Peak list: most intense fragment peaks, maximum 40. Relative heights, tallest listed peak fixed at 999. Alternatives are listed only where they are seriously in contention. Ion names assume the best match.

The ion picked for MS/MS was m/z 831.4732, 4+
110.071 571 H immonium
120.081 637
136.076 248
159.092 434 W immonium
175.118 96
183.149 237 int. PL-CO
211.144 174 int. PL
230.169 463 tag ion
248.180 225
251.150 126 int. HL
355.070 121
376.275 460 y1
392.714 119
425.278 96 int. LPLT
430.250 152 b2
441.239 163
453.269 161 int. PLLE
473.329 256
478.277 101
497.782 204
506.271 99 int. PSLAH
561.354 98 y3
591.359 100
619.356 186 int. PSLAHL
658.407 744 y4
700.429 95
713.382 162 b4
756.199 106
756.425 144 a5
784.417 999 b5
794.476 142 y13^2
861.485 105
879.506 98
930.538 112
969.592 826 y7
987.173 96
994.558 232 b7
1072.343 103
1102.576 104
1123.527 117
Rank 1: (tmt)-AEPWAPLLEAELWPSLAHLPLTPGQK(tmt)
Match confidence: fairly confident
Alternative assignments: none
Precursor mass error: +3.2 ppm
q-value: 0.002
Protein: Protein-glucosylgalactosylhydroxylysine glucosidase (Pgghg, Q8BP56)
Residues: 650-675
Protein's organism: Mus musculus
Precursor neutral mass: 3321.864 Da
Order not fixed by the main ion series: A1-E2, P3-W4, P6-L7, L8-W13, P14-L19, P20-T22, G24-Q25

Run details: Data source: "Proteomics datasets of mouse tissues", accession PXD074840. Taxonomy: Mus musculus. Proteins were proteolysed with trypsin. Instrument = Orbitrap Exploris 240; fragmentation = HCD.